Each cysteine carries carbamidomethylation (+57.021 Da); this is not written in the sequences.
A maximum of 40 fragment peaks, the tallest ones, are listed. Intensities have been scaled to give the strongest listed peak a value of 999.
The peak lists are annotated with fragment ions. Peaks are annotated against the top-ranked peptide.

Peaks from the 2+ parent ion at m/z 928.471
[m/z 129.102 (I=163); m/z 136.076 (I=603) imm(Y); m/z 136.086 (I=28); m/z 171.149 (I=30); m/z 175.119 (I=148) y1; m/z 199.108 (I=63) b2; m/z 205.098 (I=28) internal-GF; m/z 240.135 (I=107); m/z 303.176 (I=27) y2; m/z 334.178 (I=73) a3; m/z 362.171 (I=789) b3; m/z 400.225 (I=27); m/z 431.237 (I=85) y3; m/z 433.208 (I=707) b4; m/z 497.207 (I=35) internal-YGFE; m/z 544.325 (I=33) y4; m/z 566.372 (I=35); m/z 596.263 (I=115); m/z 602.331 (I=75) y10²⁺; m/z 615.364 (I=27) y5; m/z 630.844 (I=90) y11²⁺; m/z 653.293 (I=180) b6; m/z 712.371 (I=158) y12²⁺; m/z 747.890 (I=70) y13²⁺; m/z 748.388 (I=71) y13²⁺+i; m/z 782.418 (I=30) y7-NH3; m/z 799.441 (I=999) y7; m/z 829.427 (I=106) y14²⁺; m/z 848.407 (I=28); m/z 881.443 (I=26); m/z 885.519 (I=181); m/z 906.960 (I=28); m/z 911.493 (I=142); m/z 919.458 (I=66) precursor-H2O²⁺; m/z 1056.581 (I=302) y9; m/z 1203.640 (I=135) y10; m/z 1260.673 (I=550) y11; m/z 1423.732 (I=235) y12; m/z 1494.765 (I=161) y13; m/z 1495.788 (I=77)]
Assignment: (fo)-GIYAYGFEKPSAIQQR
Est. probability: 90%
Chemical formula: C85H126N22O25 | Monoisotopic mass: 1854.9264 Da | Share of listed intensity explained: 86% | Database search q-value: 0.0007 | Measured neutral mass: 1854.927 Da

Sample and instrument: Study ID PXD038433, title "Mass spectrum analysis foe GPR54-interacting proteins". In terms of species, the sample is from Mus musculus. The enzyme used for digestion was trypsin. Spectra from Q Exactive, fragmentation method HCD.